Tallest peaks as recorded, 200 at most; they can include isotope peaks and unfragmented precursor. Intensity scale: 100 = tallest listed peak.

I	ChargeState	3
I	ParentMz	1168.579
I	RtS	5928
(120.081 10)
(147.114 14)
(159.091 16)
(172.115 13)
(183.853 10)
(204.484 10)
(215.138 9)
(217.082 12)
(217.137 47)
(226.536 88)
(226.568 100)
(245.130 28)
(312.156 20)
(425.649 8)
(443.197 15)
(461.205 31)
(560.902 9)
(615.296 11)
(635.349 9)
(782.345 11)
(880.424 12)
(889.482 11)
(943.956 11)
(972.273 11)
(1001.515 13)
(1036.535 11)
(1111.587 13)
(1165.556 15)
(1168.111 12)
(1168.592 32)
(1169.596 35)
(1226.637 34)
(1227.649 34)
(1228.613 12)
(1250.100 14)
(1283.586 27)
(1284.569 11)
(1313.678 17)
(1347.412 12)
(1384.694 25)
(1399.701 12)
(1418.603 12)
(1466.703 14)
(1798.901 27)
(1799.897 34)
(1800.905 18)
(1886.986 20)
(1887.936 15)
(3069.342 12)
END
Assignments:
mz,ion
147.114,y1
1226.637,y10
1313.678,y11
1384.694,y12
1798.901,y16
1250.100,y22^2+
245.130,b2
461.205,b4
215.138,y4-17^2+
1111.587,y9-18
443.197,b4-18
217.137,a2
120.081,immonium F
159.091,immonium W
1227.649,y10 13C
1799.897,y16 13C
1800.905,y16 13C2
Peptide call: MIDTLFNGLAVEQWSPVSMASPYYNDKVTVK
Certainty: 0.90
Competing matches: none
Modifications: none | Elemental formula: C159H243N37O48S2 | Cleavages seen: 8 of 30 | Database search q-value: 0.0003 | Precursor neutral mass: 3502.715 Da

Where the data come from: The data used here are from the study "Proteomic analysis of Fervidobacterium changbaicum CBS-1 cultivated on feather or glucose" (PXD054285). The sample under study is from Fervidobacterium changbaicum. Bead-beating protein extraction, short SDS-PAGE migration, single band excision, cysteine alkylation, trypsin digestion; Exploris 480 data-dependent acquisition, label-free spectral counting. Digestion was done with trypsin. Source instrument: Orbitrap Exploris 480.